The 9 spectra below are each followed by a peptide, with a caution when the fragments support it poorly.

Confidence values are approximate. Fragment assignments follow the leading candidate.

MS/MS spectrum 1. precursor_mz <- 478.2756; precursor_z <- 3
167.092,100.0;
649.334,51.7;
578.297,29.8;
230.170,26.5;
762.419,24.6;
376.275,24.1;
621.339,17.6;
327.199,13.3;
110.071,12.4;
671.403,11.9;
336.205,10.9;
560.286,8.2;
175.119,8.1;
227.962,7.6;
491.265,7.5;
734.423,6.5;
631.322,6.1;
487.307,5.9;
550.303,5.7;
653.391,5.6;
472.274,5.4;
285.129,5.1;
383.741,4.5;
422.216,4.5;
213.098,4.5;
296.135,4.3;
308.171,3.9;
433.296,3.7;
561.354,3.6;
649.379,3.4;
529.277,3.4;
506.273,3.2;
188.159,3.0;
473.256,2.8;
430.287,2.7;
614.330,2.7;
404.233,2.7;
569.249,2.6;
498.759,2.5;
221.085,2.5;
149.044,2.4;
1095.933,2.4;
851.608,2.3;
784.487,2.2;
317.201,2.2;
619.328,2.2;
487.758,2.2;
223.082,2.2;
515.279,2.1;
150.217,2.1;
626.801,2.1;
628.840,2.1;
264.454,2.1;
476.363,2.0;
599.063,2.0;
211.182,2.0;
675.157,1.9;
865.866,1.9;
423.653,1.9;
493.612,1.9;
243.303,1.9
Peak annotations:
* 376.275 = y1 +K(tmt)
* 671.403 = y3 +H(cam)T
* 336.205 = y3++
* 784.487 = y4 +L
* 317.201 = b1 +(tmt)-S
* 404.233 = b2 +S
* 491.265 = b3 +S
* 578.297 = b4 +S
* 649.334 = b5 +A
* 762.419 = b6 +L
* 529.277 = b8++ +H(cam)T
* 653.391 = y3-H2O
* 327.199 = y3-H2O++
* 383.741 = y4-H2O++
* 550.303 = y8-NH3++
* 473.256 = b3-H2O
* 560.286 = b4-H2O
* 631.322 = b5-H2O
* 621.339 = a5
* 734.423 = a6
* 472.274 = precursor-H2O+++
* 296.135 = internal H(cam)T
* 308.171 = internal LH(cam)
* 110.071 = imm H
* 230.170 = cleaved tag
Ranking:
  (tmt)-SSSSALH(cam)TK(tmt) (likely, 75%)

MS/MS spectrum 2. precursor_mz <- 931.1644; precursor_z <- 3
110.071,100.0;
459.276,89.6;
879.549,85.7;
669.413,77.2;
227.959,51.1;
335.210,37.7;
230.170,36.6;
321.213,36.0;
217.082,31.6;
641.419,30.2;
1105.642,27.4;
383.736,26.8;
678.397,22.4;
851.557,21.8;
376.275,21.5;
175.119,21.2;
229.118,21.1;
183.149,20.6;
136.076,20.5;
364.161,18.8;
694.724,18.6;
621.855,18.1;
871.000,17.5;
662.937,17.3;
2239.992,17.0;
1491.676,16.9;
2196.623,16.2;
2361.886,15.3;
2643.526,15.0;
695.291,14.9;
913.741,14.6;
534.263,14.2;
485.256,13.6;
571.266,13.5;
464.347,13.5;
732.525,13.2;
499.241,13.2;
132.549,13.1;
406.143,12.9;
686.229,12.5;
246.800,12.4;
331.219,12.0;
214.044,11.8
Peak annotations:
* 331.219 = b1 +(tmt)-T
* 459.276 = b2 +Q
* 669.413 = b4 +PI
* 879.549 = b6 +PI
* 1105.642 = b8 +PE
* 621.855 = b9++ +H
* 678.397 = b10++ +L
* 217.082 = y2-H2O
* 641.419 = a4
* 851.557 = a6
* 229.118 = internal VE
* 364.161 = internal PEH
* 110.071 = imm H
* 230.170 = cleaved tag
Ranking:
  (tmt)-TQPIPIPEHLLTTSHSVSSTTVES isolated at M+1 (very likely, 90%)

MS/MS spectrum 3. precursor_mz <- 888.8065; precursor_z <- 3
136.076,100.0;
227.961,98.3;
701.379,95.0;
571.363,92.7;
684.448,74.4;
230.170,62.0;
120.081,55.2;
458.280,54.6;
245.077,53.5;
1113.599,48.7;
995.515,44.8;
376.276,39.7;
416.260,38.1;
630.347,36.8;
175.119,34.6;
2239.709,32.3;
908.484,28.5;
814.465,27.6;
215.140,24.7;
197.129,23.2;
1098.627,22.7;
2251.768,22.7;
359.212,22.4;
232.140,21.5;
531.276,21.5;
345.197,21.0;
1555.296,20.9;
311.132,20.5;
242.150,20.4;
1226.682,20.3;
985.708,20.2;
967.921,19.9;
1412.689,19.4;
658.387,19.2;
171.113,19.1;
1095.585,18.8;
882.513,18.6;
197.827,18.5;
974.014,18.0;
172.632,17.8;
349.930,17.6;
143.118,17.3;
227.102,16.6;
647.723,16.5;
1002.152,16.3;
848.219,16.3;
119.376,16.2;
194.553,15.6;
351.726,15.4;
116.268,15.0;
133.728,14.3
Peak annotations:
* 175.119 = y1 +R
* 416.260 = y3 +LQ
* 658.387 = y5 +LE
* 1098.627 = y9
* 1226.682 = y10 +Q
* 345.197 = b1 +(tmt)-D
* 531.276 = b2 +W
* 630.347 = b3 +V
* 701.379 = b4 +A
* 814.465 = b5 +L
* 136.076 = imm Y
* 230.170 = cleaved tag
Ranking:
  (tmt)-DWVALTTYQEQAQQLLELQR isolated at M+2 (near certain, 98%)

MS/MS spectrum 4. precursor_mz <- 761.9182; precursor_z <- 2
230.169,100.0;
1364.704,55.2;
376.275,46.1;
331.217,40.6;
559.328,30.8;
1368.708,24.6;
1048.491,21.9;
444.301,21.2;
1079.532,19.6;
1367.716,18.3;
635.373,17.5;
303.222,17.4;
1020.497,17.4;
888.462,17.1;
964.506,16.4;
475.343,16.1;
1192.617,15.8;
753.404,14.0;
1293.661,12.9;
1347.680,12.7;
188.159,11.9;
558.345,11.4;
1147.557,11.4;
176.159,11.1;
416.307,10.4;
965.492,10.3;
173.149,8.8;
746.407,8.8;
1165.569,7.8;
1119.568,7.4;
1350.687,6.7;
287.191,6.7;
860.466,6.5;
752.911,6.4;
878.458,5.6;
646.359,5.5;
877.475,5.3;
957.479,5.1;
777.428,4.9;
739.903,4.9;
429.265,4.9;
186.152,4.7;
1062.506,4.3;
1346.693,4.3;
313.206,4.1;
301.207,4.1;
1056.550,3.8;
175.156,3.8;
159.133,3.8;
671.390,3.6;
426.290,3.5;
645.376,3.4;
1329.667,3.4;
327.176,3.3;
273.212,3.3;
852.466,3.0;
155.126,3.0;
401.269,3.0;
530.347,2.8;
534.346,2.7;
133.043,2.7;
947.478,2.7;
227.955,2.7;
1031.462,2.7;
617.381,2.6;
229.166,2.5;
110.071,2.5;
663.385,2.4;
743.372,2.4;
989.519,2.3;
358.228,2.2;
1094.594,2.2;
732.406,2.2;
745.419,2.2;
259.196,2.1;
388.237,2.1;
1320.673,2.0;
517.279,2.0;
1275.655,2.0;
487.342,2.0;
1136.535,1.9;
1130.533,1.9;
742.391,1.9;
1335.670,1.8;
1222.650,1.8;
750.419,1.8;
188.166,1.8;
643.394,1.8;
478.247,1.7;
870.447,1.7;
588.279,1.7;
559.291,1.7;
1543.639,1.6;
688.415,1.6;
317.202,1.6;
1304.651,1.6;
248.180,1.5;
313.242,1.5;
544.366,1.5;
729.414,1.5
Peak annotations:
* 376.275 = y1 +K(tmt)
* 475.343 = y2 +V
* 635.373 = y3 +C(cam)
* 877.475 = y5 +NQ
* 964.506 = y6 +S
* 1079.532 = y7 +N(deam)
* 1192.617 = y8 +I
* 331.217 = b1 +(tmt)-T
* 444.301 = b2 +I
* 559.328 = b3 +N(deam)
* 646.359 = b4 +S
* 888.462 = b6 +NQ
* 1048.491 = b7 +C(cam)
* 1147.557 = b8 +V
* 745.419 = y4-H2O
* 746.407 = y4-NH3
* 947.478 = y6-NH3
* 1062.506 = y7-NH3
* 426.290 = b2-H2O
* 742.391 = b5-H2O
* 743.372 = b5-NH3
* 870.447 = b6-H2O
* 1031.462 = b7-NH3
* 1130.533 = b8-NH3
* 303.222 = a1
* 416.307 = a2
* 860.466 = a6
* 1020.497 = a7
* 1119.568 = a8
* 752.911 = precursor-H2O++
* 753.404 = precursor-NH3++
* 133.043 = imm C(cam)
* 230.169 = cleaved tag
Ranking:
  (tmt)-TIN(deam)SNQC(cam)VK(tmt) (likely, 70%)
  (tmt)-TINSN(deam)QC(cam)VK(tmt) (long shot, 30%)

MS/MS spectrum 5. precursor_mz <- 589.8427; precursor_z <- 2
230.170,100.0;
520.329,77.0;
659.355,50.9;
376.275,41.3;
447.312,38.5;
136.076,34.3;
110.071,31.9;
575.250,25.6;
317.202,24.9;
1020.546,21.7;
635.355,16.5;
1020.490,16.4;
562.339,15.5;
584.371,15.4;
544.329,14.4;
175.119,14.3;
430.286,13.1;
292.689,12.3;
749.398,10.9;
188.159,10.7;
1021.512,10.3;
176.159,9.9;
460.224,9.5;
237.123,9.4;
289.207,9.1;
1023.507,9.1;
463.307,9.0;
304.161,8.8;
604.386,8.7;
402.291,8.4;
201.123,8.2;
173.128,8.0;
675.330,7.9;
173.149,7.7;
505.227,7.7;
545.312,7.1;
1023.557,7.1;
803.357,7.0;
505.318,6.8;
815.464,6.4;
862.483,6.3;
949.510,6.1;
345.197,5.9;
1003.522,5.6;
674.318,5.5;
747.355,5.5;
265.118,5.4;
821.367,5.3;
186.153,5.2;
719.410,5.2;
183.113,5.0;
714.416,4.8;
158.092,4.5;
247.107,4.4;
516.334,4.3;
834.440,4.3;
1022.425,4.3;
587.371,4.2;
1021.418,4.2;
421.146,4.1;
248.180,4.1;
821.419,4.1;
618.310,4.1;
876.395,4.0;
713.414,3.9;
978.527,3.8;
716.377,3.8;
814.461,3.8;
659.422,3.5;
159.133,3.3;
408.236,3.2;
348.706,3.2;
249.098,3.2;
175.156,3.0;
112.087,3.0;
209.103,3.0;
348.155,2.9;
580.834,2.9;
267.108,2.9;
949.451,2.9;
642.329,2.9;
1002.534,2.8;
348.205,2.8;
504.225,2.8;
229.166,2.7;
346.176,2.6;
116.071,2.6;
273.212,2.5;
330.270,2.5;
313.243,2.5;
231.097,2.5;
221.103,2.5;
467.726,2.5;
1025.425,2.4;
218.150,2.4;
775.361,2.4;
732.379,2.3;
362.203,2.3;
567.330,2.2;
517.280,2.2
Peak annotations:
* 376.275 = y1 +K(tmt)
* 463.307 = y2 +S
* 520.329 = y3 +G
* 635.355 = y4 +N(deam)
* 749.398 = y5 +N
* 862.483 = y6 +L
* 317.202 = b1 +(tmt)-S
* 430.286 = b2 +L
* 544.329 = b3 +N
* 659.355 = b4 +N(deam)
* 716.377 = b5 +G
* 732.379 = y5-NH3
* 642.329 = b4-NH3
* 289.207 = a1
* 402.291 = a2
* 516.334 = a3
* 580.834 = precursor-H2O++
* 230.170 = cleaved tag
Ranking:
  (tmt)-SLNN(deam)GSK(tmt) (near certain, 99%)

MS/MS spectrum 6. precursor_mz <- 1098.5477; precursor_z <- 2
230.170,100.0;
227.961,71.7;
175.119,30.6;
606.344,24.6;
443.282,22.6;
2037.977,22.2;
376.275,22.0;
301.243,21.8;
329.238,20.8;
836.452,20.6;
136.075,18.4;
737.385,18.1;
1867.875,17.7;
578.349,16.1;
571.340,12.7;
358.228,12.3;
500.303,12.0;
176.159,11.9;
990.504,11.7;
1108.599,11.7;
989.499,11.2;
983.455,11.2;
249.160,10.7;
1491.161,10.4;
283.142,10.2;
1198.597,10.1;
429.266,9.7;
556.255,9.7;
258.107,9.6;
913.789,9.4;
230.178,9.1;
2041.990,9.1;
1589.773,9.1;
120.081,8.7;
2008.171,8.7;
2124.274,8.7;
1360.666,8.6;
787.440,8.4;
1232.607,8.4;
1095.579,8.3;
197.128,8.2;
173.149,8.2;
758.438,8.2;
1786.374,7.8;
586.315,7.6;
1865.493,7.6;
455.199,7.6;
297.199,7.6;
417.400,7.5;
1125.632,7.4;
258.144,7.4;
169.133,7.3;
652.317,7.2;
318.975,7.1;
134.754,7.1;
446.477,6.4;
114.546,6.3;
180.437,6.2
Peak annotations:
* 175.119 = y1 +R
* 989.499 = y8
* 1867.875 = y15
* 329.238 = b1 +(tmt)-V
* 443.282 = b2 +N
* 606.344 = b3 +Y
* 737.385 = b4 +M
* 836.452 = b5 +V
* 301.243 = a1
* 578.349 = a3
* 283.142 = internal NPA
* 120.081 = imm F
* 136.075 = imm Y
* 230.170 = cleaved tag
* 990.504 = y8 13C
Ranking:
  (tmt)-VNYMVQQ(deam)NPAQEEFIR (toss-up, 45%)
  (tmt)-VNYMVQQNPAQ(deam)EEFIR (long shot, 20%)
  (tmt)-VNYMVQQN(deam)PAQEEFIR (long shot, 20%)
  (tmt)-VNYMVQ(deam)QNPAQEEFIR (long shot, 10%)

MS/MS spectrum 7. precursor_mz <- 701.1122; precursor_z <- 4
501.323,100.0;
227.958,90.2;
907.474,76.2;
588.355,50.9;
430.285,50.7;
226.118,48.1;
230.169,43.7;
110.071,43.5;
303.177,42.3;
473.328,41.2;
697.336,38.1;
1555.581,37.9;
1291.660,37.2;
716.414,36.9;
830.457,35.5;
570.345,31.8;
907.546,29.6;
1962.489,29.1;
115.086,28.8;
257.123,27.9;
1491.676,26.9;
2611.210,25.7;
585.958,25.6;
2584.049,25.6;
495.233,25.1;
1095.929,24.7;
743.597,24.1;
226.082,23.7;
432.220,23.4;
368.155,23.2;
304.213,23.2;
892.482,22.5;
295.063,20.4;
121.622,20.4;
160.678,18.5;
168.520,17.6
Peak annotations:
* 303.177 = y2 +QR
* 432.220 = y3 +E
* 697.336 = y5 +HQ
* 907.474 = y7 +PL
* 1291.660 = y10 +QQQ
* 430.285 = b2 +(tmt)-SL
* 501.323 = b3 +A
* 588.355 = b4 +S
* 716.414 = b5 +Q
* 830.457 = b6 +N
* 570.345 = b4-H2O
* 473.328 = a3
* 226.118 = internal PQ
* 257.123 = internal QQ
* 110.071 = imm H
* 230.169 = cleaved tag
Ranking:
  (tmt)-SLASQNQAPQQQQQQPLHQEQR (very likely, 90%)

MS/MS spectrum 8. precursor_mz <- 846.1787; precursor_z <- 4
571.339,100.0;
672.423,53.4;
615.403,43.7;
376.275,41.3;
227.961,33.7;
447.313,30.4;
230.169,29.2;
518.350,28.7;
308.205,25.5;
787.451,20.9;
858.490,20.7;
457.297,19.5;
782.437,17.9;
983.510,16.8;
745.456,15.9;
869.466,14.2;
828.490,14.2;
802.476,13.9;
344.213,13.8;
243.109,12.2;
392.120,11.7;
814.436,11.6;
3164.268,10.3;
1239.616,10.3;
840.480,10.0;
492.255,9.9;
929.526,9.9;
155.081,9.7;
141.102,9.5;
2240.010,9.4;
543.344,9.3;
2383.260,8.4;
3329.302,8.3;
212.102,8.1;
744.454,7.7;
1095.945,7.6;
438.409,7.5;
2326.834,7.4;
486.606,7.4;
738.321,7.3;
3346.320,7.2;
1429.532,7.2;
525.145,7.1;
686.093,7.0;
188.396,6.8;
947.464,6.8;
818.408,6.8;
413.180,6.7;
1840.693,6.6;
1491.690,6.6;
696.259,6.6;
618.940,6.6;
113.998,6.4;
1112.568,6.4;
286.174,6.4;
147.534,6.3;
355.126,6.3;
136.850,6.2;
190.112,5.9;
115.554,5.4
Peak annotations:
* 376.275 = y1 +K(tmt)
* 447.313 = y2 +A
* 518.350 = y3 +A
* 615.403 = y4 +P
* 308.205 = y4++
* 672.423 = y5 +G
* 787.451 = y6 +D
* 858.490 = y7 +A
* 929.526 = y8 +A
* 344.213 = b1 +(tmt)-N
* 457.297 = b2 +L
* 571.339 = b3 +N
* 782.437 = b5 +PN
* 869.466 = b6 +S
* 983.510 = b7 +N
* 1239.616 = b9 +QQ
* 840.480 = y7-H2O
* 543.344 = a3
* 155.081 = internal GP
* 212.102 = internal NP
* 243.109 = internal NQ
* 413.180 = internal NPNS
* 230.169 = cleaved tag
Ranking:
  (tmt)-NLNPNSNQQNSNQNLVNGNGTAADGPAAK(tmt) isolated at M+1 (toss-up, 55%)
  (tmt)-NLNPNSNQQNSNQNLVNGN(deam)GTAADGPAAK(tmt) (long shot, 15%)
  (tmt)-NLNPNSNQQNSNQNLVN(deam)GNGTAADGPAAK(tmt) (long shot, 15%)

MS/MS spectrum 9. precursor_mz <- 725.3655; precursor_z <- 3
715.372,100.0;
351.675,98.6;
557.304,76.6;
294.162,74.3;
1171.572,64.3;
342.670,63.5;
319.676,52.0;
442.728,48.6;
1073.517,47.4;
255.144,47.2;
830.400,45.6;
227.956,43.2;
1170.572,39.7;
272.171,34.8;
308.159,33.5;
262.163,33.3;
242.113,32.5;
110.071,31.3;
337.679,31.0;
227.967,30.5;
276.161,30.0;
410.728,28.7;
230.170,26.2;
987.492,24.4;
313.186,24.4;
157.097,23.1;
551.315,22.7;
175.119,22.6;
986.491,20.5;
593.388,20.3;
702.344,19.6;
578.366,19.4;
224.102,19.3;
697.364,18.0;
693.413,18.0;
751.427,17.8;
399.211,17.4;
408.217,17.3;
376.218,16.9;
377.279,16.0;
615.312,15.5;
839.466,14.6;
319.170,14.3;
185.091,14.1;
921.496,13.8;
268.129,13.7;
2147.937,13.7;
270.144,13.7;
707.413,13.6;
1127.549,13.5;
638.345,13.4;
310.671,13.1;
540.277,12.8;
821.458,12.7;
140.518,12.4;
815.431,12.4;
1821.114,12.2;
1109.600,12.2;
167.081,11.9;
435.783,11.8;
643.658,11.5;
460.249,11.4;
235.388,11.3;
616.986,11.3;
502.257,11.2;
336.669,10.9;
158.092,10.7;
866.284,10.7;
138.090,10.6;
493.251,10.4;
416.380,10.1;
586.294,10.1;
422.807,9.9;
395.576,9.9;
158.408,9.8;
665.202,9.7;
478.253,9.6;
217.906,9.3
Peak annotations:
* 175.119 = y1 +R
* 272.171 = y2 +P
* 460.249 = y4 +ST
* 557.304 = y5 +P
* 715.372 = y7 +GT
* 830.400 = y8 +D
* 986.491 = y10 +GV
* 1073.517 = y11 +S
* 1170.572 = y12 +P
* 478.253 = b2 +(tmt)-M(ox)T
* 615.312 = b3 +H
* 308.159 = b3++
* 702.344 = b4 +S
* 351.675 = b4++
* 815.431 = b5 +L
* 408.217 = b5++
* 502.257 = b7++ +ST
* 158.092 = y1-NH3
* 255.144 = y2-NH3
* 540.277 = y5-NH3
* 697.364 = y7-H2O
* 551.315 = b3-CH4SO
* 638.345 = b4-CH4SO
* 342.670 = b4-H2O++
* 751.427 = b5-CH4SO
* 399.211 = b5-H2O++
* 442.728 = b6-H2O++
* 493.251 = b7-H2O++
* 157.097 = internal GV
* 167.081 = internal PS-H2O
* 185.091 = internal PS
* 224.102 = internal PSG-H2O
* 242.113 = internal PSG
* 110.071 = imm H
* 230.170 = cleaved tag
* 987.492 = y10 13C
* 1171.572 = y12 13C
Ranking:
  (tmt)-M(ox)THSLSTPSGVDGTPSTPR isolated at M+1 (near certain, 99%)

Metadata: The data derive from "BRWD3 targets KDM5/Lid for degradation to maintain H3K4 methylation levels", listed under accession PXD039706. Origin (species): Drosophila melanogaster. The sample: material: embryos; time: 18-24 h after egg laying; extract: anti-HA immunoprecipitation; mixed conditions: BRWD3-HA IP and Oregon-R control IP, 3 replicates each. Peptides were produced with trypsin as the protease. Data were collected with HCD fragmentation on Orbitrap Fusion.